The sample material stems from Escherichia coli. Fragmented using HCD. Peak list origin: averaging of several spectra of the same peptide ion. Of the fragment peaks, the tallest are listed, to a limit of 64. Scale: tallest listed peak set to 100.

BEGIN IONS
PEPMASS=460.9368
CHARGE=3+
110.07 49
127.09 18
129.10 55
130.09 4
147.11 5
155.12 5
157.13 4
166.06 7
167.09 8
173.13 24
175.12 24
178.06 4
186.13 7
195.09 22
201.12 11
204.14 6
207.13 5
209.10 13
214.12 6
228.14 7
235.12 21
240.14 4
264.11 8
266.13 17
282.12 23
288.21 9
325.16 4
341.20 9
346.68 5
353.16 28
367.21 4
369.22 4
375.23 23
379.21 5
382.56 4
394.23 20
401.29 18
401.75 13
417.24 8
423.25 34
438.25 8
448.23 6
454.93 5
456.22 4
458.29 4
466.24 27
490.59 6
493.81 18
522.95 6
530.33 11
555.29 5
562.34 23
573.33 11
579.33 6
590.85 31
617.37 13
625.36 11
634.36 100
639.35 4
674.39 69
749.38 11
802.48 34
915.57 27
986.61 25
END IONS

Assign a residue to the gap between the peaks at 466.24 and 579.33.
The two peaks differ by 113.09; this matches leucine or isoleucine (L/I), residue mass 113.08.

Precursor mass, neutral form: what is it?
The expression (m/z − 1.00728) × 3 evaluates to 1379.789 Da.

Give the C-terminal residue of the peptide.
R = arginine.

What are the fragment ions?
| m/z | ion |
|---|---|
| 175.12 | y1 +R |
| 288.21 | y2 +I |
| 401.29 | y3 +I |
| 530.33 | y4 +E |
| 617.37 | y5 +S |
| 674.39 | y6 +G |
| 802.48 | y7 +K |
| 401.75 | y7 2+ |
| 915.57 | y8 +L |
| 458.29 | y8 2+ |
| 986.61 | y9 +A |
| 493.81 | y9 2+ |
| 562.34 | y10 2+ +H |
| 375.23 | y10 3+ |
| 590.85 | y11 2+ +G |
| 394.23 | y11 3+ |
| 634.36 | y12 2+ +S |
| 423.25 | y12 3+ |
| 201.12 | b2 +LS |
| 466.24 | b5 +GHA |
| 579.33 | b6 +L |
| 625.36 | y12-H2O 2+ |
| 240.14 | b3-H2O |
| 448.23 | b5-H2O |
| 417.24 | b9-H2O 2+ |
| 173.13 | a2 |
| 438.25 | a5 |
| 454.93 | parent-H2O 3+ |
| 167.09 | int. GH-CO |
| 186.13 | int. KG |
| 195.09 | int. GH |
| 209.10 | int. HA |
| 264.11 | int. SGH-H2O |
| 266.13 | int. GHA |
| 282.12 | int. SGH |
| 353.16 | int. SGHA |
| 379.21 | int. GHAL |
| 110.07 | Imm-H |

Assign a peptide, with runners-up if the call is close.
LSGHALKGSEIIR
Confidence: confident, 99%